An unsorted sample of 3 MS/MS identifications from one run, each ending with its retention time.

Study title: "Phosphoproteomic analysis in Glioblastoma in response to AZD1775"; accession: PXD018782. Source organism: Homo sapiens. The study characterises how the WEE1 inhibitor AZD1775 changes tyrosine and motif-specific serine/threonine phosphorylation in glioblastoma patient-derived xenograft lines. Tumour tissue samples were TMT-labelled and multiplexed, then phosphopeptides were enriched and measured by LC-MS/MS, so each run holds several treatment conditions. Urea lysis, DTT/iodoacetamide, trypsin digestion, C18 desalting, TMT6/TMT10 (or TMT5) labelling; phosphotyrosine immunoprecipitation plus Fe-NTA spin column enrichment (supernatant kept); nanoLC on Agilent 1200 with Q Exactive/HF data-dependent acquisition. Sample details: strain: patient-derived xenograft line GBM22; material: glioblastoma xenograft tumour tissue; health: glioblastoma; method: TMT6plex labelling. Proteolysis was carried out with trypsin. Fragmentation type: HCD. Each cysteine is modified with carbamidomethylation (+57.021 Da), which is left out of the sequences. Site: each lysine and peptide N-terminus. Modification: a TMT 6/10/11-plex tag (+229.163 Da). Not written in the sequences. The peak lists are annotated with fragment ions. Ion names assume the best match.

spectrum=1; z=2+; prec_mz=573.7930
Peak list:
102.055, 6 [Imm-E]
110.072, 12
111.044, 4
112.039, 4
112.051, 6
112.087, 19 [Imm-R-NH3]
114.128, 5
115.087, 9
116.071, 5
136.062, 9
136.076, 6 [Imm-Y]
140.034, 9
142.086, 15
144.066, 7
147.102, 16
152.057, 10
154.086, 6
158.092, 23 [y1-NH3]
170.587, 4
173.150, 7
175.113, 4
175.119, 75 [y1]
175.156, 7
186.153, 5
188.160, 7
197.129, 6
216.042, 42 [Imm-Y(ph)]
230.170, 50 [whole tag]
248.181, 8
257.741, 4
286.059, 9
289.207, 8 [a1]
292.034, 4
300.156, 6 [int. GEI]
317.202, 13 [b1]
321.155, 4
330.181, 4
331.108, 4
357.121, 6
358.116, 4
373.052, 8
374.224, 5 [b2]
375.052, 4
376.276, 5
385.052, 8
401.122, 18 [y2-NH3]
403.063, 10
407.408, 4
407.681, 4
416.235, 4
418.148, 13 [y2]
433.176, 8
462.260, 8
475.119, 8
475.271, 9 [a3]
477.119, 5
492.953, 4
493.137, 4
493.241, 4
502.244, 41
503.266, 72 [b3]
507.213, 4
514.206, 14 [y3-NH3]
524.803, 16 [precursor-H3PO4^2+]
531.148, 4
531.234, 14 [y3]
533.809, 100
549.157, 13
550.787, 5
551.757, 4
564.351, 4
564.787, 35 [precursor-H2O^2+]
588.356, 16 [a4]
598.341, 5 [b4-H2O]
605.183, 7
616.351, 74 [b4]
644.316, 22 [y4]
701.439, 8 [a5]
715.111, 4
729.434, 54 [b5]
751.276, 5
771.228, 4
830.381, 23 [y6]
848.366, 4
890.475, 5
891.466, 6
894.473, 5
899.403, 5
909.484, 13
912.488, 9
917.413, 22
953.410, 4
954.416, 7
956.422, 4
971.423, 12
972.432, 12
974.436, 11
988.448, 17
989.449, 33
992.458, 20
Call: SGEILY(ph)R
Chance of being right: 99%
Elution time: 44.0 minutes

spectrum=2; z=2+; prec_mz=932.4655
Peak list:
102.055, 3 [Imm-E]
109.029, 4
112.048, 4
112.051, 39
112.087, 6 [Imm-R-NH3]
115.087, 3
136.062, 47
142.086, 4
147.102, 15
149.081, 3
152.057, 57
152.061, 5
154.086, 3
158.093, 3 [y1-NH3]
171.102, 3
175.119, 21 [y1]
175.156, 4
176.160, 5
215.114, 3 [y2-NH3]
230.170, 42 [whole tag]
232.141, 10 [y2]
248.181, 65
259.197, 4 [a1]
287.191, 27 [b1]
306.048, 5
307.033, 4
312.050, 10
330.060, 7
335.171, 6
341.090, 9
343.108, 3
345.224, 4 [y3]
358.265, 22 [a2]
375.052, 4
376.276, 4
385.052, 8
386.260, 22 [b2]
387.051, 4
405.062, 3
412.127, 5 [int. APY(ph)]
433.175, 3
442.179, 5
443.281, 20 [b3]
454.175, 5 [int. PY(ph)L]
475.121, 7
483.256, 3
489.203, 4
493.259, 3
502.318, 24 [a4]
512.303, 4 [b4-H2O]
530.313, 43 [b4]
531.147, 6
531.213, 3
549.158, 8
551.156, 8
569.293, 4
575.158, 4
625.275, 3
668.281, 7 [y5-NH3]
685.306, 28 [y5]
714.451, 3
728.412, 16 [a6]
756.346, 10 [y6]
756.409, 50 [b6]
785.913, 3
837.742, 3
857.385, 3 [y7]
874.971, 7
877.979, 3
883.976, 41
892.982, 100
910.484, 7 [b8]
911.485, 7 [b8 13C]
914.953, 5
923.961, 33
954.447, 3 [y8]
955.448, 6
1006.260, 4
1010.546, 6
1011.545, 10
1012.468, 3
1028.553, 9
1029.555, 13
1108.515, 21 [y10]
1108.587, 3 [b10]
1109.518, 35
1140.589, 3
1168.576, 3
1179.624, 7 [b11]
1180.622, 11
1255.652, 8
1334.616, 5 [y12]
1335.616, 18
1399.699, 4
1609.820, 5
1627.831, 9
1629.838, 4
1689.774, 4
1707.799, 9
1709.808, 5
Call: GVGSPEPGPTAPY(ph)LGR
Chance of being right: 99%
Elution time: 62.3 minutes

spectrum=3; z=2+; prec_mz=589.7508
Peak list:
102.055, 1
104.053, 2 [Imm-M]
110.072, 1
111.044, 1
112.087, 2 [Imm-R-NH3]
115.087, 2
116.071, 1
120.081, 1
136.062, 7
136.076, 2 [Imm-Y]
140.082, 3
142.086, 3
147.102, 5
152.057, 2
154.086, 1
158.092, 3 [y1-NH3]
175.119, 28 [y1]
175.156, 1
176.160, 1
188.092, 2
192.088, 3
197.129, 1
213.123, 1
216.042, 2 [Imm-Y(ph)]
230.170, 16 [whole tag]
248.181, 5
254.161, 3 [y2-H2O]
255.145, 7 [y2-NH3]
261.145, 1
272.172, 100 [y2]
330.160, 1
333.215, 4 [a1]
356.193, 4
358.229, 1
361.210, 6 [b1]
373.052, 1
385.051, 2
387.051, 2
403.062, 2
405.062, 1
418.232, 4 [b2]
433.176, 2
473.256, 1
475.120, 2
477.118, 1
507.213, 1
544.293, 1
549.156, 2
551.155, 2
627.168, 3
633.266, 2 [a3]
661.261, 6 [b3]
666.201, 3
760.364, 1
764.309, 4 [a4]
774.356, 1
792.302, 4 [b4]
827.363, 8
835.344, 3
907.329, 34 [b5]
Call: MGY(ph)MDPR
Chance of being right: 99%
Elution time: 47.5 minutes